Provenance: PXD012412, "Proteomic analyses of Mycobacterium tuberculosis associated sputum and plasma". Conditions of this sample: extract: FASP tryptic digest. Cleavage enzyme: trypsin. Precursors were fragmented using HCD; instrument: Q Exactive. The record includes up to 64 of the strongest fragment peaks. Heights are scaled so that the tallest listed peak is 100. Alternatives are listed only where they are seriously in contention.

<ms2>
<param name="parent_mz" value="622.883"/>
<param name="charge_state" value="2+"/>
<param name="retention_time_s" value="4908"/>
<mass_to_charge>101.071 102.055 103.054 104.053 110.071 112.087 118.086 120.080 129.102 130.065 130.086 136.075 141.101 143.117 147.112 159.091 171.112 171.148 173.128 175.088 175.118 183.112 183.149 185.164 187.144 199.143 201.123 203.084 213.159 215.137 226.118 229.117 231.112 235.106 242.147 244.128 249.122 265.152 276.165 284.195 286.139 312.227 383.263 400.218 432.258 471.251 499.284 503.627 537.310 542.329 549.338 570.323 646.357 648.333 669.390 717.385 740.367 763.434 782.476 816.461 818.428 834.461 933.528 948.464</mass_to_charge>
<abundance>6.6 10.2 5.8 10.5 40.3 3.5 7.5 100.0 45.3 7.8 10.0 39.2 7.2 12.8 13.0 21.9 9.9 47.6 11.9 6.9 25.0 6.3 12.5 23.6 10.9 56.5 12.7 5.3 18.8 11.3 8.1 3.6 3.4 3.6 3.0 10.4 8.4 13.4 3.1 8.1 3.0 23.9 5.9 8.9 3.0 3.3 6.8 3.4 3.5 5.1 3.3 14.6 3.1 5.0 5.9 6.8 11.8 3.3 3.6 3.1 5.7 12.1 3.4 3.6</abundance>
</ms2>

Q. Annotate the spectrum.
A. 118.09 is y1; 265.15 is y2; 549.34 is y5; 763.43 is y7; 834.46 is y8; 933.53 is y9; 199.14 is b2; 312.23 is b3; 646.36 is y6-H2O; 816.46 is y8-H2O; 171.15 is a2; 284.20 is int(LVA); 286.14 is int(AVD); 383.26 is int(VLVA); 400.22 is int(VDKG); 432.26 is int(KGVF); 120.08 is immonium F

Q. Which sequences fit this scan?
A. VVLVAVDKGVFV (0.99)

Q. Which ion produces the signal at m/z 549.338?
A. m/z 549.338 is identified as y5, representing the last 5 residues (KGVFV), charge 1+.